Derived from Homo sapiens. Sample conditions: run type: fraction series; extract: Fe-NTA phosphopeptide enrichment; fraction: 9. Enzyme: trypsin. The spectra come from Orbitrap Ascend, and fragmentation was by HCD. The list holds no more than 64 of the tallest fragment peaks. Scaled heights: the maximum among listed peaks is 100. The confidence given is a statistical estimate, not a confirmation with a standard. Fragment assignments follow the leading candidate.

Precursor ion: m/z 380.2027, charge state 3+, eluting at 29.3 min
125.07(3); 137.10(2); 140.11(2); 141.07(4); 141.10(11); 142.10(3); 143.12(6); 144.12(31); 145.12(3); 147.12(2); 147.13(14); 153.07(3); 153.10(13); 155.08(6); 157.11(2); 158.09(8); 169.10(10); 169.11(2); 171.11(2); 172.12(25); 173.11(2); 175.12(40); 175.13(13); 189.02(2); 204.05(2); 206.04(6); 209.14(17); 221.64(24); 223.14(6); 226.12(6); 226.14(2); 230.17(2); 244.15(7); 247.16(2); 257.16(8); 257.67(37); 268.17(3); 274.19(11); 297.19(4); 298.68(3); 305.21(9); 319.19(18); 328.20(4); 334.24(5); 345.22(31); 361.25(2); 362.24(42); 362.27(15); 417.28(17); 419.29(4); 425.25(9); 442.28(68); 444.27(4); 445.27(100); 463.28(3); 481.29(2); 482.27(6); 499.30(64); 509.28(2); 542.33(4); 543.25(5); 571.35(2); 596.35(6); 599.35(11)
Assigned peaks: 175.12 -> y1 +R, 274.19 -> y2 +V, 345.22 -> y3 +A, 442.28 -> y4 +P, 221.64 -> y4²⁺, 499.30 -> y5 +G, 596.35 -> y6 +P, 298.68 -> y6²⁺, 362.24 -> b1 +(+304.21)-G, 543.25 -> b2 +T(+79.97), 157.11 -> y1-H2O, 158.09 -> y1-NH3, 257.16 -> y2-NH3, 328.20 -> y3-NH3, 425.25 -> y4-NH3, 482.27 -> y5-NH3, 445.27 -> b2-H3PO4, 542.33 -> b3-H3PO4, 599.35 -> b4-H3PO4, 334.24 -> a1, 141.10 -> internal PA-CO, 143.12 -> internal AV-CO, 155.08 -> internal PG, 169.10 -> internal PA, 171.11 -> internal AV, 226.12 -> internal GPA, 268.17 -> internal PAV, 305.21 -> cleaved tag
Matches: {"(+304.21)-GT(+79.97)PGPAVR": "99%"}
Formula: C40[13C]7H81N12[15N]2O16P; Calculated mass: 1137.5868 Da; Precursor error: -0.5 ppm; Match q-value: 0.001; Source protein: Calpain-5 (CAPN5, O15484)